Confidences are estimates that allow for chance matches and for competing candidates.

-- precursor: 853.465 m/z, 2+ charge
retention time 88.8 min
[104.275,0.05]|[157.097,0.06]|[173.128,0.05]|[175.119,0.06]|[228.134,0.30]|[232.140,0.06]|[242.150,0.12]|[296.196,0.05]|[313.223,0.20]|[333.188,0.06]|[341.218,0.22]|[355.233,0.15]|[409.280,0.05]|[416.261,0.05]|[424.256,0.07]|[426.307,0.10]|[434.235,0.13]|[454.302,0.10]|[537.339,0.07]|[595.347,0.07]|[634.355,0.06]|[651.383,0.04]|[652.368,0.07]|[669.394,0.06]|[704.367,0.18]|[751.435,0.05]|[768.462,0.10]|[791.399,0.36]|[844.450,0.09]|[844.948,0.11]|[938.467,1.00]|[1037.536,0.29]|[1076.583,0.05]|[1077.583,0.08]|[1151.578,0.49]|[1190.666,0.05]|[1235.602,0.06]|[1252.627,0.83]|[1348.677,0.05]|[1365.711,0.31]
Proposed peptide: VGALLTNVFSGNVTTGR (confidence 0.99)
Mods: none
Monoisotopic mass: 1704.9159 Da
Matched intensity: 89%
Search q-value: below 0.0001
From protein: Na(+)-translocating NADH-quinone reductase subunit A (nqrA, A0A412NXR9)
Position in protein: 280-296
Precursor neutral mass: 1704.915 Da
Residues whose order the peaks leave open: V1-G2, G11-V13
Labelled peaks:
- y1, 175.119
- y2, 232.140
- y3, 333.188
- y4, 434.235
- y7, 704.367
- y8, 791.399
- y9, 938.467
- y10, 1037.536
- y11, 1151.578
- y12, 1252.627
- y13, 1365.711
- b2, 157.097
- b3, 228.134
- b4, 341.218
- b5, 454.302
- b7, 669.394
- b8, 768.462
- y12-NH3, 1235.602
- y13-NH3, 1348.677
- b6-H2O, 537.339
- b7-H2O, 651.383
- b7-NH3, 652.368
- b8-NH3, 751.435
- a4, 313.223
- a5, 426.307
- precursor-NH3 2+, 844.948
- internal GAL, 242.150
- internal GALL, 355.233

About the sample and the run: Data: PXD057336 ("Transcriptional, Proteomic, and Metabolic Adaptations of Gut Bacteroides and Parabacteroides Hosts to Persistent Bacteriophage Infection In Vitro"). The enzyme used for digestion was trypsin. The instrument was Orbitrap Exploris 480, and the fragmentation method was HCD.